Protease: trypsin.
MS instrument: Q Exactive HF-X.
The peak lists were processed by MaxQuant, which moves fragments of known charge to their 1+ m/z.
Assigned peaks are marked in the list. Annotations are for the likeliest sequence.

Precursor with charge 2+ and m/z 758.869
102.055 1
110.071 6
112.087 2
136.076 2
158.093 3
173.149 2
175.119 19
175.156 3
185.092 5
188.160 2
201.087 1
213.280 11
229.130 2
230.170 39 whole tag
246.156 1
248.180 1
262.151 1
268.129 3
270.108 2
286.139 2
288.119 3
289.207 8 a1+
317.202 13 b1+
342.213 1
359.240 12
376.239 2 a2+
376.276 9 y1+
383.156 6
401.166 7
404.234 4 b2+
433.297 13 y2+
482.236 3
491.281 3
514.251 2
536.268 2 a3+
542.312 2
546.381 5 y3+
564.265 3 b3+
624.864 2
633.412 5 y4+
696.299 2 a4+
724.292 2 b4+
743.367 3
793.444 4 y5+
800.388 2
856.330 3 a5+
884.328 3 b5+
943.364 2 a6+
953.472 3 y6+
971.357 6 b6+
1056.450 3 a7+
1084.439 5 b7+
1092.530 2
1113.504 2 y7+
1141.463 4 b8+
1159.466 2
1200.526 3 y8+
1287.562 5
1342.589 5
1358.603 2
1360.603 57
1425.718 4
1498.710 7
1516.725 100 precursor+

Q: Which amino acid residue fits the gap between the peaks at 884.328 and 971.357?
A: Gap 87.029: serine (S), residue mass 87.032.

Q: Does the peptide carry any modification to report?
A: Yes, the following: a TMT 6/10/11-plex tag on the N-terminus, carbamidomethylation on C3, carbamidomethylation on C4, carbamidomethylation on C5 and a TMT 6/10/11-plex tag on K9.

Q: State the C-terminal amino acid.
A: Lysine (K)

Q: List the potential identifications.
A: [TMT6plex]-SSC[Carbamidomethyl]C[Carbamidomethyl]C[Carbamidomethyl]SLGK[TMT6plex] (prob. 0.99)

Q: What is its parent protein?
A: Fibrillin-2 (FBN2, P35556), residues 1604 to 1612.

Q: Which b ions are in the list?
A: b1, b2, b3, b4, b5, b6, b7 and b8.

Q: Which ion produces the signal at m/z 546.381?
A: m/z 546.381: y3+, the last 3 residues (LGK), charge 1+.

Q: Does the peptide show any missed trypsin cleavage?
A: The peptide contains none.